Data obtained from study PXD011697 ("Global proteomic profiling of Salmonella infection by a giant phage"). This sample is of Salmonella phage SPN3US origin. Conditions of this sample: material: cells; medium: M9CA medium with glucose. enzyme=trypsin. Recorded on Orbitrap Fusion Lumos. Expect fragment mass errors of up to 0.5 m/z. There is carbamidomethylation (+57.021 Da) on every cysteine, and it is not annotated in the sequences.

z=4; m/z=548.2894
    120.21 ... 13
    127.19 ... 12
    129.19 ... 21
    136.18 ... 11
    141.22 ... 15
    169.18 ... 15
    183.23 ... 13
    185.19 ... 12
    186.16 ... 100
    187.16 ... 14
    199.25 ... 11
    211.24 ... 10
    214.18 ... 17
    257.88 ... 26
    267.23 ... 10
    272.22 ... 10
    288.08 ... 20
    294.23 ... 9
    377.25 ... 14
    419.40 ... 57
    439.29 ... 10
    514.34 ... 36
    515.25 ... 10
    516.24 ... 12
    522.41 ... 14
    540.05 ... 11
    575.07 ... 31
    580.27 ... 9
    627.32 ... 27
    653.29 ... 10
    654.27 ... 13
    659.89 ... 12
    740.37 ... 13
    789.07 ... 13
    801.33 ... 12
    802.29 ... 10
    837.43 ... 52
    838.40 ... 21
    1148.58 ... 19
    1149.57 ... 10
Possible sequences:
1. NVGDDLNEGKPTLPLLHAMR, probability 0.90
Formula: C94H156N28O30S
Precursor error: +1.0 ppm
Share of listed intensity explained: 65%
Backbone bonds with an ion: 9 of 19
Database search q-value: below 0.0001
Neutral mass: 2189.128 Da
Peak assignments:
136.18	b_3^2
186.16	a_2
214.18	b_2
257.88	y_4^2
288.08	y_2-18
377.25	y_3
419.40	y_7^2
514.34	y_4
515.25	y_4 iso1
575.07	y_10^2
627.32	y_5
659.89	y_18^3
740.37	y_6
789.07	y_14^2
837.43	y_7
838.40	y_7 iso1
1148.58	y_10
1149.57	y_10 iso1